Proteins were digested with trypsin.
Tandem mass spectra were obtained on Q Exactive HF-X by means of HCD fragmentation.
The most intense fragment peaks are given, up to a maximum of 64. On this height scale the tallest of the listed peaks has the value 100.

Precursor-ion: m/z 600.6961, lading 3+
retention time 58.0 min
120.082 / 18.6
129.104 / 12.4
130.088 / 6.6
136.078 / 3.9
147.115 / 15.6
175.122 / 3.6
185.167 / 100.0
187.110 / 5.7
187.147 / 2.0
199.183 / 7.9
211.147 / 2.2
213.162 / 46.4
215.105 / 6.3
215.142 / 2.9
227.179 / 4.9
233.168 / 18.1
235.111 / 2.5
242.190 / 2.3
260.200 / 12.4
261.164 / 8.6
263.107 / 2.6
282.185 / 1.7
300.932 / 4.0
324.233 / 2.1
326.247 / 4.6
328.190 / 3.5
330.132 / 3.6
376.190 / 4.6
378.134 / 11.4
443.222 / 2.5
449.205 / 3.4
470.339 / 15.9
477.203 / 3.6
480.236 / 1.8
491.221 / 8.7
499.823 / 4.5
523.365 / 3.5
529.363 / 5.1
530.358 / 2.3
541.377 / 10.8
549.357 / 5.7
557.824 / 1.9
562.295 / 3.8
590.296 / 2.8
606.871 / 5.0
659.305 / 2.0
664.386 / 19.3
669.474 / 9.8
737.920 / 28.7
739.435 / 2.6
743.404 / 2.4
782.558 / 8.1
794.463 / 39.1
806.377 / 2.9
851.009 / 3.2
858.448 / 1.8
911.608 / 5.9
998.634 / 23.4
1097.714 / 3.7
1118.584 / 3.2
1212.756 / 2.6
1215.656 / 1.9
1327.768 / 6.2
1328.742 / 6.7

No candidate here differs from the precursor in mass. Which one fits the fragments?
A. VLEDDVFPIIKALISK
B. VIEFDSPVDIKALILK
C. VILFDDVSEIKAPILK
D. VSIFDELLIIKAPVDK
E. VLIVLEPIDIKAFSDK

Pick C, VILFDDVSEIKAPILK. b and y ions that find a matching peak: 4 for A, 6 for B, 20 for C, 4 for D and 6 for E.

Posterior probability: 0.90
Other candidates: VIIFDDVSEIKAPILK (prob. 0.10)
Fragment matches for the first candidate:
147.115: y1
260.200: y2
187.147: y3++
470.339: y4
541.377: y5
669.474: y6
782.558: y7
911.608: y8
998.634: y9
499.823: y9++
1097.714: y10
549.357: y10++
606.871: y11++
1327.768: y12
664.386: y12++
737.920: y13++
794.463: y14++
851.009: y15++
213.162: b2
326.247: b3
129.104: y1-H2O
130.088: y1-NH3
242.190: y2-H2O
185.167: a2
187.110: internal VS
199.183: internal IL-CO
211.147: internal PI
215.105: internal DV
227.179: internal IL
233.168: internal LF-CO
235.111: internal FD-CO
261.164: internal LF
263.107: internal FD
282.185: internal API
324.233: internal PIL
330.132: internal DDV
376.190: internal LFD
378.134: internal FDD
477.203: internal FDDV
491.221: internal LFDD
120.082: imm F